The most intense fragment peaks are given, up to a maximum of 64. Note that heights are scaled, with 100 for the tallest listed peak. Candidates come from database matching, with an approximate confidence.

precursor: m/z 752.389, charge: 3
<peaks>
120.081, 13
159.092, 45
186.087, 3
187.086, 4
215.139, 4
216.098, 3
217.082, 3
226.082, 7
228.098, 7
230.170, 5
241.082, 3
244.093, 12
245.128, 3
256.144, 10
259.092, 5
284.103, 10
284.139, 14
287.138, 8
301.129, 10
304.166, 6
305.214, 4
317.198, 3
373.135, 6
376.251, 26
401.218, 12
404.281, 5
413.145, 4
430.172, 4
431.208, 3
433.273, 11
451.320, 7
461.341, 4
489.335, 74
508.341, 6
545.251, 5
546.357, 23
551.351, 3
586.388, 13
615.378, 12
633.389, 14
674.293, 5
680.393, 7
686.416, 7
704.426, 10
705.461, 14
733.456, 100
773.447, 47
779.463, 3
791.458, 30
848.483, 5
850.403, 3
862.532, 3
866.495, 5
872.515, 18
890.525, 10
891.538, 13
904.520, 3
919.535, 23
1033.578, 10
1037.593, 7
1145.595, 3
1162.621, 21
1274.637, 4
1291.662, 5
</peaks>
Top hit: (tmtpro)-GALSASVFSEGQTLDSPWV (98%)
Molecular formula: C95[13C]7H156N22[15N]2O33
Calculated mass: 2254.1442 Da
Cleavages seen: 9 of 18
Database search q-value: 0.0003
Taxon: Mus musculus
What each peak is:
* 304.166 = y2
* 401.218 = y3
* 433.273 = b2
* 546.357 = b3
* 633.389 = b4
* 704.426 = b5
* 791.458 = b6
* 890.525 = b7
* 1037.593 = b8
* 615.378 = b4-H2O
* 686.416 = b5-H2O
* 773.447 = b6-H2O
* 872.515 = b7-H2O
* 862.532 = a7
* 120.081 = immonium F
* 159.092 = immonium W
* 305.214 = whole tag

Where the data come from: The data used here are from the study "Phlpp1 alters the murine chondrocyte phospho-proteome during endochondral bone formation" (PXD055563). The sample is from Mus musculus. Sample details: material: chondrocytes; extract: total protein (unenriched); fraction: 04. The digest was prepared with trypsin. Tandem mass spectra were obtained on Orbitrap Fusion Lumos.